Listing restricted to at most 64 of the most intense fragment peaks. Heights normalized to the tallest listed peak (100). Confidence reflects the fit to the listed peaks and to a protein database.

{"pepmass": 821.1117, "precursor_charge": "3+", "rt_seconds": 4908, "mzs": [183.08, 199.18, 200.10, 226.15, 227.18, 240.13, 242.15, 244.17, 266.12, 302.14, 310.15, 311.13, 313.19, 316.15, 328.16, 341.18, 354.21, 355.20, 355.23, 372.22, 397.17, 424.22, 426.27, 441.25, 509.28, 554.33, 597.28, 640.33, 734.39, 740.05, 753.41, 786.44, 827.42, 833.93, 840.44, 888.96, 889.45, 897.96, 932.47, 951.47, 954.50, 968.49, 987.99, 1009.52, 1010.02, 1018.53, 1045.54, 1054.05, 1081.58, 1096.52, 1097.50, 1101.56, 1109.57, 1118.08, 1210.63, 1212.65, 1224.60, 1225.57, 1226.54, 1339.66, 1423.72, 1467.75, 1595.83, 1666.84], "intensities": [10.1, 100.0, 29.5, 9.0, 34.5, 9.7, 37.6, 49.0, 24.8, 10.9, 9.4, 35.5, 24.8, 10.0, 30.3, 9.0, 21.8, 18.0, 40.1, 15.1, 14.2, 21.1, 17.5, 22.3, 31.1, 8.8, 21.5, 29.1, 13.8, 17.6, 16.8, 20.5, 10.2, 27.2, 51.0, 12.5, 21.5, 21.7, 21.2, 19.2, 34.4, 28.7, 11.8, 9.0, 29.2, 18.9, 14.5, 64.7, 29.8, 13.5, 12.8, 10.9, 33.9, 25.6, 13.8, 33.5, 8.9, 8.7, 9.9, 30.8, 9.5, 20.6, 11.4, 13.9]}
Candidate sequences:
1) LLQAQLQAQKEELQSLMHQPK - confident
Mods: none
Molecular formula: C107H181N31O33S
Theoretical neutral mass: 2460.3159 Da
Intensity explained: 77%
Source protein: Pre-B-cell leukemia transcription factor-interacting protein 1 (PBXIP1, Q96AQ6)
Position in protein: 284-304
Organism: Homo sapiens
Precursor neutral mass: 2460.313 Da
Assigned peaks: 244.17: y2, 372.22: y3, 509.28: y4, 640.33: y5, 753.41: y6, 840.44: y7, 968.49: y8, 1081.58: y9, 1210.63: y10, 1339.66: y11, 1467.75: y12, 734.39: y12(2+), 1595.83: y13, 1666.84: y14, 833.93: y14(2+), 897.96: y15(2+), 954.50: y16(2+), 1018.53: y17(2+), 1054.05: y18(2+), 1118.08: y19(2+), 227.18: b2, 355.23: b3, 426.27: b4, 554.33: b5, 1045.54: b18(2+), 1109.57: b19(2+), 226.15: y2-18, 354.21: y3-18, 355.20: y3-17, 951.47: y8-17, 888.96: y15-18(2+), 889.45: y15-17(2+), 1009.52: y17-18(2+), 1010.02: y17-17(2+), 199.18: a2, 200.10: internal QA, 242.15: internal LQ, 266.12: internal HQ, 313.19: internal LQA, 328.16: internal QAQ, 397.17: internal MHQ, 441.25: internal LQAQ

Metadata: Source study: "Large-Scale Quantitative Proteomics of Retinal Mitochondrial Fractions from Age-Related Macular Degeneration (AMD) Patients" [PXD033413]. Origin (species): Homo sapiens. Enzyme: trypsin. These spectra were measured on Orbitrap Fusion Lumos.